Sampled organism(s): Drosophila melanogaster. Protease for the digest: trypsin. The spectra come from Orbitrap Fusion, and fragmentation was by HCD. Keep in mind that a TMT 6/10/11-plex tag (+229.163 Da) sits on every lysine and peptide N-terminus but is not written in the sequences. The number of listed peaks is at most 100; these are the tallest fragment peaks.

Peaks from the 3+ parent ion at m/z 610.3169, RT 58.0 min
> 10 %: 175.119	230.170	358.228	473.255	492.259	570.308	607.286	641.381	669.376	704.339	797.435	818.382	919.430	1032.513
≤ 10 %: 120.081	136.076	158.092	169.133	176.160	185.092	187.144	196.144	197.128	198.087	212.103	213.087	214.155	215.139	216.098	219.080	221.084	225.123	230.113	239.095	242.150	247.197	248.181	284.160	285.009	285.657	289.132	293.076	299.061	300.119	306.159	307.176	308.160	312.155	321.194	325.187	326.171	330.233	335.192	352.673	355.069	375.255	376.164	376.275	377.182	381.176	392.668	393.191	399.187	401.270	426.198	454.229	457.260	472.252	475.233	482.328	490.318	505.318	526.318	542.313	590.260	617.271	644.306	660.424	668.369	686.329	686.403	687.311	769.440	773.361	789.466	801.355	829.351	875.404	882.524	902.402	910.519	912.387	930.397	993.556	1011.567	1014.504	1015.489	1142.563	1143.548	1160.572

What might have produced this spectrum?
QDPVQLTNPDVSMR
Est. probability: 99%

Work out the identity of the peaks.
158.092: y1-NH3, 169.133: internal PV-CO, 175.119: y1, 185.092: internal DP-CO, 187.144: internal LT-CO, 197.128: internal PV, 198.087: internal TN-H2O, 212.103: internal NP, 213.087: internal DP, 214.155: internal QL-CO, 215.139: internal LT, 216.098: internal TN, 219.080: internal SM, 230.170: tag ion, 242.150: internal QL, 289.132: y2-NH3, 306.159: y2, 312.155: internal DPV, 325.187: internal PVQ, 330.233: a1, 352.673: y6++, 358.228: b1, 376.164: y3-NH3, 393.191: y3, 399.187: internal PDVS, 426.198: internal NPDV, 473.255: b2, 475.233: y4-NH3, 492.259: y4, 542.313: a3, 570.308: b3, 590.260: y5-NH3, 607.286: y5, 641.381: a4, 669.376: b4, 686.329: y6-H2O, 687.311: y6-NH3, 704.339: y6, 769.440: a5, 797.435: b5, 801.355: y7-NH3, 818.382: y7, 882.524: a6, 902.402: y8-NH3, 910.519: b6, 919.430: y8, 993.556: b7-H2O, 1011.567: b7, 1014.504: y9-H2O, 1015.489: y9-NH3, 1032.513: y9, 1142.563: y10-H2O, 1143.548: y10-NH3, 1160.572: y10